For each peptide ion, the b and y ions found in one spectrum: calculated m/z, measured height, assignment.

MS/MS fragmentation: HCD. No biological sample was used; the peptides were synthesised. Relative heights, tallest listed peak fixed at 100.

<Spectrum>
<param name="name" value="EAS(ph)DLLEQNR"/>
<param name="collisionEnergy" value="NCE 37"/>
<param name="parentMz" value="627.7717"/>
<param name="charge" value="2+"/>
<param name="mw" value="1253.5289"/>
<x>175.119 201.087 289.162 417.220 483.112 546.263 659.347 772.431 887.458</x>
<rel>24 2 10 41 3 87 100 27 13</rel>
<assignment>"y1" "b2" "y2" "y3" "b4" "y4" "y5" "y6" "y7"</assignment>
</Spectrum>

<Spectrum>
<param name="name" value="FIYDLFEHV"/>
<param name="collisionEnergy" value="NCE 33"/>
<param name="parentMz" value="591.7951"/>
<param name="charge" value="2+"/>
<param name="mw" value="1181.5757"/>
<x>255.145 261.160 384.188 424.223 531.256 539.250 644.340 759.367 922.430 1035.515</x>
<rel>100 38 26 1 23 6 29 32 89 8</rel>
<assignment>"y2" "b2" "y3" "b3" "y4" "b4" "y5" "y6" "y7" "y8"</assignment>
</Spectrum>

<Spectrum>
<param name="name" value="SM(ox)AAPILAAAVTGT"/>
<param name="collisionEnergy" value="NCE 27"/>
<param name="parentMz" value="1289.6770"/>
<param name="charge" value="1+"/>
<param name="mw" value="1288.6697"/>
<x>235.075 306.112 377.149 377.203 474.202 587.286 700.370 703.398 771.407 842.444 913.481 984.572 1012.550 1113.597 1170.619</x>
<rel>2 11 36 2 6 28 50 10 65 75 100 10 74 25 10</rel>
<assignment>"b2" "b3" "b4" "y4" "b5" "b6" "b7" "y8" "b8" "b9" "b10" "y11" "b11" "b12" "b13"</assignment>
</Spectrum>

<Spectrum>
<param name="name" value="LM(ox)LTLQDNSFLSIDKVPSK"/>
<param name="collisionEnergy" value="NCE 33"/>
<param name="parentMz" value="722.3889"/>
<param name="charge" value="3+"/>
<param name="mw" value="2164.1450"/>
<x>147.113 234.145 261.127 331.198 337.198 374.211 430.266 437.256 475.258 493.798 558.361 567.332 588.343 667.869 673.388 725.383 786.472 789.412 845.954 873.504 896.478 945.471 953.020 986.588 1026.538 1032.503 1133.656 1220.688 1334.731 1449.758</x>
<rel>15 13 62 100 1 18 12 5 7 4 11 2 4 2 17 6 11 12 8 30 12 4 12 17 1 5 6 5 4 5</rel>
<assignment>"y1" "y2" "b2" "y3" "y6^2+" "b3" "y4" "y8^2+" "b4" "y9^2+" "y5" "y10^2+" "b5" "y12^2+" "y6" "y13^2+" "y7" "y14^2+" "y15^2+" "y8" "y16^2+" "b8" "y17^2+" "y9" "y18^2+" "b9" "y10" "y11" "y12" "y13"</assignment>
</Spectrum>

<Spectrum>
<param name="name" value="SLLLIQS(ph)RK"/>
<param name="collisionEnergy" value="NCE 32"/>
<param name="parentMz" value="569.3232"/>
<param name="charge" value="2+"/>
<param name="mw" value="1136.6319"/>
<x>147.113 201.123 303.214 314.207 412.723 427.292 469.265 470.212 540.376 598.271 711.355 824.439 937.523</x>
<rel>7 100 7 100 6 31 8 3 4 4 16 14 9</rel>
<assignment>"y1" "b2" "y2" "b3" "y6^2+" "b4" "y7^2+" "y3" "b5" "y4" "y5" "y6" "y7"</assignment>
</Spectrum>

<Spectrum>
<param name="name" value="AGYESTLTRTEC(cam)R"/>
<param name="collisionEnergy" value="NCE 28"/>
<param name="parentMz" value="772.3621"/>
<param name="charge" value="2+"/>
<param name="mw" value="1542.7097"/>
<x>175.119 292.129 335.150 411.698 421.172 518.764 562.280 565.240 626.801 708.333 979.484 1209.575 1369.605</x>
<rel>21 9 100 4 5 5 77 17 4 3 5 99 18</rel>
<assignment>"y1" "b3" "y2" "y6^2+" "b4" "y8^2+" "y9^2+" "y4" "y10^2+" "y11^2+" "b9" "b11" "b12"</assignment>
</Spectrum>

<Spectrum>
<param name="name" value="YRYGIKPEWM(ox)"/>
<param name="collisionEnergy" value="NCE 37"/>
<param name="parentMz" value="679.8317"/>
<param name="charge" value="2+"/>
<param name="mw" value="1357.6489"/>
<x>166.053 320.172 352.133 439.748 483.235 504.269 540.257 578.228 597.309 653.341 706.323 781.436 876.428 878.488 1007.531 1039.492 1193.610</x>
<rel>30 18 36 13 3 8 13 22 6 37 3 100 1 2 32 1 2</rel>
<assignment>"y1" "b2" "y2" "b7^2+" "b3" "b8^2+" "b4" "y4" "b9^2+" "b5" "y5" "b6" "y7" "b7" "b8" "y8" "b9"</assignment>
</Spectrum>

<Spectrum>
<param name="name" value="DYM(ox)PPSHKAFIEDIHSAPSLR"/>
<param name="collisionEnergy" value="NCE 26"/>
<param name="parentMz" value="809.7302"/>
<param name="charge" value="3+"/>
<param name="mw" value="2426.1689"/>
<x>175.119 279.098 384.212 426.133 440.754 472.288 543.325 630.357 767.416 774.345 899.417 953.003 1001.529</x>
<rel>17 17 17 25 25 17 17 58 42 17 8 25 100</rel>
<assignment>"y1" "b2" "y7^2+" "b3" "y8^2+" "y4" "y5" "y6" "y7" "b13^2+" "b15^2+" "y17^2+" "y18^2+"</assignment>
</Spectrum>

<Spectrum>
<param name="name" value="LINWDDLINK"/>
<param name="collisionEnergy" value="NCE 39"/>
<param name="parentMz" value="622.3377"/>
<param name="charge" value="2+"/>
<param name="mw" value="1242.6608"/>
<x>147.113 227.175 261.156 341.218 374.240 487.324 602.351 717.378 757.352 903.457 1017.500</x>
<rel>39 64 100 20 43 36 31 51 11 31 50</rel>
<assignment>"y1" "b2" "y2" "b3" "y3" "y4" "y5" "y6" "b6" "y7" "y8"</assignment>
</Spectrum>

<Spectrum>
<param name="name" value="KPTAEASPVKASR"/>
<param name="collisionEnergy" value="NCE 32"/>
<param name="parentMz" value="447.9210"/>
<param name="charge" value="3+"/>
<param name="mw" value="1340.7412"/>
<x>175.119 226.155 231.145 262.151 280.679 327.203 329.206 333.188 343.179 372.722 391.706 398.240 408.240 461.283 472.762 508.280 527.282 540.806 558.804 560.352 598.320 607.330 657.404 685.352 744.436 782.404 815.473 881.473 944.516 1015.553 1116.601</x>
<rel>10 16 9 9 2 2 44 47 2 14 3 2 12 90 14 41 10 2 57 30 30 100 79 40 38 1 37 6 23 30 15</rel>
<assignment>"y1" "b2" "y4^2+" "y2" "y5^2+" "b3" "y6^2+" "y3" "b7^2+" "y7^2+" "b8^2+" "b4" "y8^2+" "y4" "y9^2+" "y10^2+" "b5" "b11^2+" "y11^2+" "y5" "b6" "y12^2+" "y6" "b7" "y7" "b8" "y8" "b9" "y9" "y10" "y11"</assignment>
</Spectrum>

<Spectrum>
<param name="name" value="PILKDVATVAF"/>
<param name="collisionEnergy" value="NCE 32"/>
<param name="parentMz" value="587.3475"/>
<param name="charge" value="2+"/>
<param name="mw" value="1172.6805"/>
<x>166.086 211.144 237.123 324.228 336.192 369.231 419.755 452.323 469.289 504.808 567.350 666.419 737.456 838.503 850.467 937.572 963.551 1008.609</x>
<rel>100 24 59 10 2 2 14 7 8 2 10 16 27 62 3 23 3 7</rel>
<assignment>"y1" "b2" "y2" "b3" "y3" "b7^2+" "b8^2+" "b4" "b9^2+" "b10^2+" "b5" "b6" "b7" "b8" "y8" "b9" "y9" "b10"</assignment>
</Spectrum>